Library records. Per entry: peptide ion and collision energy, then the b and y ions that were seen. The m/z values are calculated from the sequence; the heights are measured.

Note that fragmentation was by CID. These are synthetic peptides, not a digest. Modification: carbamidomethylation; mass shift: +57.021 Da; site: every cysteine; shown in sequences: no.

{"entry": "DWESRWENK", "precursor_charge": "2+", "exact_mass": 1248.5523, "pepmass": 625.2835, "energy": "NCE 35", "mzs": [261.156,302.114,390.198,410.209,430.688,431.156,474.730,495.209,518.188,552.231,567.770,576.278,674.289,732.379,819.411,860.369,948.453,989.411,1103.454,1134.533], "intensities": [131,64,9,43,6,25,56,6,8,9,1000,42,67,25,156,59,125,366,104,1], "label": ["y2","b2","y3","y6²⁺","b6²⁺","b3","y7²⁺","b7²⁺","b4","b8²⁺","y8²⁺","y4","b5","y5","y6","b6","y7","b7","b8","y8"]}

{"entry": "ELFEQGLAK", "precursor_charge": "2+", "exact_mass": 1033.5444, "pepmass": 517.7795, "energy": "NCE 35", "mzs": [147.113,218.150,243.134,323.182,331.234,388.255,390.202,396.716,453.258,516.314,645.357,647.304,704.325,792.425,817.409,888.446,905.509], "intensities": [24,323,106,9,70,1000,40,935,43,4,710,29,6,592,41,37,4], "label": ["y1","y2","b2","y6²⁺","y3","y4","b3","y7²⁺","y8²⁺","y5","y6","b5","b6","y7","b7","b8","y8"]}

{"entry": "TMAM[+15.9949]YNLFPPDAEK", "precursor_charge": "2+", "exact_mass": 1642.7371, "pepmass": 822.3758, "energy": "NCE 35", "mzs": [233.095,276.155,304.133,347.193,402.200,451.168,462.219,559.272,597.295,614.231,656.325,670.813,706.332,728.274,803.393,841.358,916.477,988.427,1030.520,1085.479,1182.532,1193.584,1297.559,1340.619,1368.596,1411.656,1497.639], "intensities": [1,4,6,21,1,13,7,34,8,19,1000,9,94,15,178,47,42,298,53,12,2,47,13,15,10,15,15], "label": ["b2","y2","b3","y3","y7²⁺","b4","y4","y5","y10²⁺","b5","y6","y11²⁺","y12²⁺","b6","y7","b7","y8","b8","y9","b9","b10","y10","b11","y11","b12","y12","b13"]}

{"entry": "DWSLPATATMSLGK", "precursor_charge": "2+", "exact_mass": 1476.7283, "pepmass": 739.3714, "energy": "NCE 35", "mzs": [302.114,317.218,354.191,389.146,404.250,440.234,488.760,502.230,535.291,545.302,588.818,599.282,636.339,670.320,681.858,707.376,771.367,808.423,842.404,879.460,943.452,976.513,1074.492,1089.597,1161.525,1176.629,1274.609,1331.630,1362.709], "intensities": [89,7,3,71,15,4,24,50,13,18,11,6,34,18,44,81,14,26,21,17,10,1000,9,55,8,111,8,11,1], "label": ["b2","y3","y7²⁺","b3","y4","y9²⁺","y10²⁺","b4","y5","y11²⁺","y12²⁺","b5","y6","b6","y13²⁺","y7","b7","y8","b8","y9","b9","y10","b10","y11","b11","y12","b12","b13","y13"]}

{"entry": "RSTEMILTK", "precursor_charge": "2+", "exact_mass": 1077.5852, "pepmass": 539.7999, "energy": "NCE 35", "mzs": [237.619,237.668,244.140,248.160,303.139,303.188,345.188,359.681,361.245,416.223,418.233,466.747,474.231,474.329,605.271,605.369,718.355,734.412,831.439,835.459,922.491,932.487], "intensities": [2,2,6,300,1,1,16,37,182,38,1,193,193,193,340,340,631,10,1000,13,40,455], "label": ["b4²⁺","y4²⁺","b2","y2","b5²⁺","y5²⁺","b3","b6²⁺","y3","b7²⁺","y7²⁺","b8²⁺","b4","y4","b5","y5","b6","y6","b7","y7","y8","b8"]}

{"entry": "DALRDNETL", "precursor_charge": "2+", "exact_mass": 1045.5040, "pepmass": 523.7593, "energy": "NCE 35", "mzs": [187.071,233.150,286.145,300.155,343.167,362.192,374.185,407.688,430.727,456.257,458.212,466.246,476.235,571.283,591.262,685.326,747.363,814.369,860.447,915.417], "intensities": [56,242,1,26,5,16,5,46,43,87,1000,12,15,34,32,63,99,451,69,381], "label": ["b2","y2","b5²⁺","b3","b6²⁺","y3","y6²⁺","b7²⁺","y7²⁺","b4","b8²⁺","y8²⁺","y4","b5","y5","b6","y6","b7","y7","b8"]}

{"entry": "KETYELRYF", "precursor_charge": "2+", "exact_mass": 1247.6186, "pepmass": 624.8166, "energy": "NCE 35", "mzs": [258.145,299.671,326.153,329.150,359.193,364.192,445.724,460.745,485.251,496.248,522.256,542.277,598.335,651.298,727.377,764.383,890.441,920.484,991.488,1083.547,1120.531], "intensities": [115,2,2,76,57,4,8,160,193,6,40,285,517,104,289,52,332,90,1000,8,793], "label": ["b2","y4²⁺","b5²⁺","y2","b3","y5²⁺","y6²⁺","b7²⁺","y3","y7²⁺","b4","b8²⁺","y4","b5","y5","b6","y6","b7","y7","b8","y8"]}

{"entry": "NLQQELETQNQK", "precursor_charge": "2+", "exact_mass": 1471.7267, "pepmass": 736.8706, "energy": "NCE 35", "mzs": [228.134,275.171,356.193,374.185,389.214,484.251,495.249,517.273,559.278,613.294,618.321,623.307,679.849,726.378,747.363,855.421,860.447,956.468,989.490,1084.527,1117.548,1198.570,1245.607,1326.628], "intensities": [40,44,187,1,417,129,6,288,13,346,1000,789,152,320,662,466,644,151,428,281,490,90,153,137], "label": ["b2","y2","b3","y6²⁺","y3","b4","y8²⁺","y4","y9²⁺","b5","y5","y10²⁺","y11²⁺","b6","y6","b7","y7","b8","y8","b9","y9","b10","y10","b11"]}

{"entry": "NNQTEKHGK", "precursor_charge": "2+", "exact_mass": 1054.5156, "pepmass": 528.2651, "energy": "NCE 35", "mzs": [204.134,229.093,235.148,341.193,357.152,358.172,414.222,426.702,455.212,458.199,469.288,471.244,587.242,598.331,699.378,715.337,827.437,852.396,909.417,941.480], "intensities": [358,198,22,1000,241,59,277,84,283,253,510,408,312,226,799,134,293,82,278,48], "label": ["y2","b2","y4²⁺","y3","b3","b6²⁺","y7²⁺","b7²⁺","b8²⁺","b4","y4","y8²⁺","b5","y5","y6","b6","y7","b7","b8","y8"]}

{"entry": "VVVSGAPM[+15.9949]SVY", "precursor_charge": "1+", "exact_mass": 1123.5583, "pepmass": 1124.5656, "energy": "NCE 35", "mzs": [368.182,385.245,442.266,513.303,515.217,610.356,612.270,683.307,740.328,757.391,827.360,844.423,926.429,943.492,1025.497], "intensities": [3,23,11,30,1,59,1000,48,48,62,186,198,197,987,2], "label": ["y3","b4","b5","b6","y4","b7","y5","y6","y7","b8","y8","b9","y9","b10","y10"]}

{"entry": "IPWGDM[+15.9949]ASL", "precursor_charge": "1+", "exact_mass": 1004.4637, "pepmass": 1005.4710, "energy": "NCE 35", "mzs": [397.223,437.206,454.245,552.233,569.272,609.255,716.307,787.344,795.334,874.376,892.387], "intensities": [105,24,43,21,288,52,182,396,352,446,1000], "label": ["b3","y4","b4","y5","b5","y6","b6","b7","y7","b8","y8"]}

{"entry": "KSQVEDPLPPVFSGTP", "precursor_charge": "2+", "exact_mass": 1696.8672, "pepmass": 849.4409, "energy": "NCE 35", "mzs": [274.140,344.193,361.172,443.261,449.237,497.764,508.240,546.290,572.304,595.824,669.359,687.331,704.361,712.875,741.385,784.384,791.909,801.414,897.468,914.498,994.520,1011.551,1091.573,1126.578,1190.642,1255.620,1337.710,1354.689,1424.742,1481.763,1482.747,1569.780,1582.811], "intensities": [2,5,2,9,1,1,19,1,39,6,34,87,22,31,41,27,1000,319,431,2,25,42,2,37,103,9,50,6,17,15,10,1,12], "label": ["y3","b3","y4","b4","b8²⁺","b9²⁺","y5","b10²⁺","b5","b11²⁺","b12²⁺","b6","y7","b13²⁺","b14²⁺","b7","b15²⁺","y8","b8","y9","b9","y10","b10","y11","b11","y12","b12","y13","b13","b14","y14","y15","b15"]}

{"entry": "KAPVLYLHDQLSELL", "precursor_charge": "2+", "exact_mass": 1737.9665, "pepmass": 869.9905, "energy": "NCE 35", "mzs": [245.186,297.192,374.229,393.250,396.261,461.261,477.748,509.345,519.293,534.290,574.345,583.322,615.822,639.864,672.364,672.408,683.380,702.403,747.901,770.424,785.492,804.443,817.430,922.551,954.489,1037.578,1067.573,1165.636,1230.636,1278.720,1343.721,1365.753,1442.789,1494.795,1539.842,1607.879,1610.879], "intensities": [2,1,2,3,12,8,1,28,4,1,11,28,1,65,49,49,67,15,475,45,96,1000,9,47,73,52,61,32,47,74,33,19,2,9,31,1,5], "label": ["y2","b3","y3","b7²⁺","b4","y4","y8²⁺","b5","b9²⁺","y9²⁺","y5","b10²⁺","y10²⁺","b11²⁺","y11²⁺","b6","b12²⁺","y6","b13²⁺","y13²⁺","b7","b14²⁺","y7","b8","y8","b9","y9","b10","y10","b11","y11","b12","y12","b13","y13","b14","y14"]}